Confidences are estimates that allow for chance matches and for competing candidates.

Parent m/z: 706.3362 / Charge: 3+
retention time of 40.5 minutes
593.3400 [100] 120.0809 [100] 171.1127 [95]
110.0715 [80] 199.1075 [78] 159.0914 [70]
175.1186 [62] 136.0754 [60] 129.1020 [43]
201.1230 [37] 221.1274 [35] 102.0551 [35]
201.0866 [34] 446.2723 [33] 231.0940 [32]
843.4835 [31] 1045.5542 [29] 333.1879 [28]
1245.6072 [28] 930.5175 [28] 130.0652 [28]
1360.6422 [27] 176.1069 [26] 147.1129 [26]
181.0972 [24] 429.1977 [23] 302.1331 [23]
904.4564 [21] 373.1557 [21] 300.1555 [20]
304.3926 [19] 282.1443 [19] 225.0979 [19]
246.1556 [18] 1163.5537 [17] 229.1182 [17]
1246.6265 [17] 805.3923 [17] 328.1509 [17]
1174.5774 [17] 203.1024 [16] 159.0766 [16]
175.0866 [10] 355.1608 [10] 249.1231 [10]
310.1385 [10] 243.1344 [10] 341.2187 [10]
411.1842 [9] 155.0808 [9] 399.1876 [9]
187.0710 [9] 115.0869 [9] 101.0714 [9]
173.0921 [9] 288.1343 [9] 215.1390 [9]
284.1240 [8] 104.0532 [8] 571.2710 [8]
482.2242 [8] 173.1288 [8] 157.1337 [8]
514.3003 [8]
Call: TPTEAAWDAEDSHIFLSAR
Probability: 0.99
Alternative assignments: none
Modified residues: none
Elemental formula: C93H137N25O32
Calculated mass: 2115.9861 Da
Intensity explained: 66%
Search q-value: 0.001
Neutral mass: 2115.987 Da
Order not shown by the fragments: T1-P2, D8-A9, E10-D11, H13-I14
Ion assignments: {"175.12": "y1 +R", "246.16": "y2 +A", "333.19": "y3 +S", "446.27": "y4 +L", "593.34": "y5 +F", "843.48": "y7 +HI", "930.52": "y8 +S", "1174.58": "y10 +ED", "1360.64": "y12 +DA", "199.11": "b2 +TP", "300.16": "b3 +T", "429.20": "b4 +E", "571.27": "b6 +AA", "181.10": "b2-H2O", "282.14": "b3-H2O", "411.18": "b4-H2O", "482.22": "b5-H2O", "171.11": "a2", "159.08": "internal SA", "173.09": "internal EA-CO", "173.13": "internal LS-CO", "187.07": "internal DA", "201.09": "internal EA", "201.12": "internal LS", "225.10": "internal SH", "284.12": "internal TEA-H2O", "302.13": "internal TEA", "310.14": "internal PTE-H2O", "328.15": "internal PTE", "399.19": "internal PTEA", "102.06": "imm(E)", "110.07": "imm(H)", "120.08": "imm(F)", "159.09": "imm(W)"}

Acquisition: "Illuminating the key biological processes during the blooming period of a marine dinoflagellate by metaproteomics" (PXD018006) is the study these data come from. Source species: Prorocentrum donghaiense. Sample details: material: cells (field phytoplankton); setting: coastal sea, dinoflagellate bloom area; extract: tryptic peptides, high-pH reversed-phase fraction. The digest was prepared with trypsin. For these measurements the instrument was Q Exactive HF and fragmentation was done by HCD.